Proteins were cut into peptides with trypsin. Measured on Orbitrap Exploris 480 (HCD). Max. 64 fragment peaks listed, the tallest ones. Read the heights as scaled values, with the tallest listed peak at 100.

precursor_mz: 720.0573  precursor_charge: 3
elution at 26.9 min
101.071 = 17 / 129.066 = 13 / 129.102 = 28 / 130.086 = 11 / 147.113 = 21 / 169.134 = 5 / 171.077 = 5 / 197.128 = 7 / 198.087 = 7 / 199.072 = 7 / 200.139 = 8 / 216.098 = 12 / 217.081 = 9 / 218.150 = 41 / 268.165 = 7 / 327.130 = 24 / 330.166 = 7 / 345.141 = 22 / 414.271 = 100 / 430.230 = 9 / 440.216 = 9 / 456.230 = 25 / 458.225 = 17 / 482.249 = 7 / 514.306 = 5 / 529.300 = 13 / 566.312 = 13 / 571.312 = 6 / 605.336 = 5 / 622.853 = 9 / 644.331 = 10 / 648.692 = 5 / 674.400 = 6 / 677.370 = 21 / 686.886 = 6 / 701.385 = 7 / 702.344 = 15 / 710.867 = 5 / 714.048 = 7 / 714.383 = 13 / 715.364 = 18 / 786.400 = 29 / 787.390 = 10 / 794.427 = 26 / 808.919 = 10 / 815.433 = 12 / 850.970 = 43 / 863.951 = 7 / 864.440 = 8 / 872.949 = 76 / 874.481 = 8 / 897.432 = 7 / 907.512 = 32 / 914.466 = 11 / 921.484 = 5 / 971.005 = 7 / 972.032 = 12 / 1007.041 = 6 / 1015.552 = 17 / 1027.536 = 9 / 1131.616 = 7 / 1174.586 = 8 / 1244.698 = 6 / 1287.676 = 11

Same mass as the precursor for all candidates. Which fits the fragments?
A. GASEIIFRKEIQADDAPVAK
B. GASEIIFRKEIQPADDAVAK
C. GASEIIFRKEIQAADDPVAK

C = GASEIIFRKEIQAADDPVAK. b and y ions that find a matching peak: 26 for A, 23 for B and 28 for C.

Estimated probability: 99%
Marked peaks:
y4	414.27
b16++	872.95
y15++	850.97
y2	218.15
y16++	907.51
y8	786.40
y1-H2O	129.10
y14++	794.43
b4-H2O	327.13
b4	345.14
y1	147.11
y18+++	677.37
y7	715.36
b5	458.23
y18++	1015.55
a2	101.07
y5	529.30
parent-NH3+++	714.38
b2	129.07
b10++	566.31
y17++	972.03
b3	216.10
b15++	815.43
y9	914.47
y1-NH3	130.09
y6	644.33
b5-H2O	440.22
b11++	622.85
a5	430.23
SE internal	217.08
y10	1027.54
b16-NH3++	864.44
b8	874.48
y2-H2O	200.14
b18++	971.01
b3-H2O	198.09
SEI internal	330.17
b10	1131.62
parent-H2O+++	714.05
PVA internal	268.17
b16-H2O++	863.95
SE-H2O internal	199.07
y9-NH3	897.43
PV internal	197.13
b11	1244.70
b6	571.31
b12++	686.89
y18-NH3++	1007.04
PV-CO internal	169.13